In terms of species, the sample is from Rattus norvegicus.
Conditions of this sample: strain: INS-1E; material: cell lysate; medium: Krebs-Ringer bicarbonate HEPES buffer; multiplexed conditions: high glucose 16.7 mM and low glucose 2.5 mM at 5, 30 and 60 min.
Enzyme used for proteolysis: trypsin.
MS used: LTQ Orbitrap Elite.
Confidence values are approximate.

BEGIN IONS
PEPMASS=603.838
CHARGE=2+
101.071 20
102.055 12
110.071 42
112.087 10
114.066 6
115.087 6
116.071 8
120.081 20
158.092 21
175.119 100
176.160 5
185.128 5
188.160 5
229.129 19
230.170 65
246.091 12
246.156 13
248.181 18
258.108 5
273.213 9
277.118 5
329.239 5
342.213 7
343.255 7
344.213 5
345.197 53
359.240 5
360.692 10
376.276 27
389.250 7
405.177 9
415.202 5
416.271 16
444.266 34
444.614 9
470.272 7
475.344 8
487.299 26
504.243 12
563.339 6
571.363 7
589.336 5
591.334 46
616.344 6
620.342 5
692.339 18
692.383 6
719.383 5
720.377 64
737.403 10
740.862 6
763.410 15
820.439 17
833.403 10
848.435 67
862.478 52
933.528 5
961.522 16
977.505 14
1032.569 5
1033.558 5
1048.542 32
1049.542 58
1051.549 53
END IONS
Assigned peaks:
175.119 y1+ +R
246.156 y2+ +A
359.240 y3+ +L
487.299 y4+ +Q
616.344 y5+ +E
763.410 y6+ +F
862.478 y7+ +V
345.197 b1+ +[TMT6plex]-D
444.266 b2+ +V
591.334 b3+ +F
720.377 b4+ +E
848.435 b5+ +Q
961.522 b6+ +L
158.092 y1-NH3+
229.129 y2-NH3+
342.213 y3-NH3+
470.272 y4-NH3+
416.271 a2+
563.339 a3+
692.383 a4+
820.439 a5+
933.528 a6+
185.128 int. LA
258.108 int. EQ
277.118 int. FE
405.177 int. FEQ
504.243 int. VFEQ
101.071 Imm-Q
102.055 Imm-E
112.087 Imm-R-NH3
120.081 Imm-F
230.170 cleaved tag
Proposed peptide: [TMT6plex]-DVFEQLAR (0.99)
Mods: a TMT 6/10/11-plex tag on the N-terminus
Chemical formula: C51[13C]4H88N13[15N]O16
Calculated monoisotopic mass: 1205.6607 Da
Protein match: DNA replication licensing factor MCM3 (Mcm3, D3ZFP4)
Protein's organism: Rattus norvegicus
Observed mass: 1205.661 Da